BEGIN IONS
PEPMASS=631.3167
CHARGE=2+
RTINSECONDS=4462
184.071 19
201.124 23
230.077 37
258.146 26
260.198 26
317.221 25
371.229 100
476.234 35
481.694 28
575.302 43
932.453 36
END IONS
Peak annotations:
b(2)	230.077
int. SALV	371.229
y(4)	476.234
y(5)	575.302
Proposed peptide: NDSSALVVVDDK - 90%
Mods: none
Calculated monoisotopic mass: 1260.6198 Da
Matched intensity: 54%
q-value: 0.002
From protein: Nitrite reductase (nirS, P24474)
Protein positions: 527-538
Organism: Pseudomonas aeruginosa
Precursor neutral mass: 1260.619 Da

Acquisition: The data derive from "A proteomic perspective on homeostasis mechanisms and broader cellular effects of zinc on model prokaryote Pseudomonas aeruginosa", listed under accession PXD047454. The specimen is from Pseudomonas aeruginosa PAO1. Proteomic study of how zinc availability affects Pseudomonas aeruginosa, comparing cultures grown in M9 minimal medium with or without 14.2 µM added Zn2+. Strain MPAO1 and a cntM knockout unable to make the zinc-complexing metabolite pseudopaline were used, with biological triplicates analysed by both DDA and DIA. Experimental condition: material: cells; medium: M9 minimal medium; time: 16 h (mid-log phase). Protein digestion was performed with trypsin. Analysis was carried out on Q Exactive.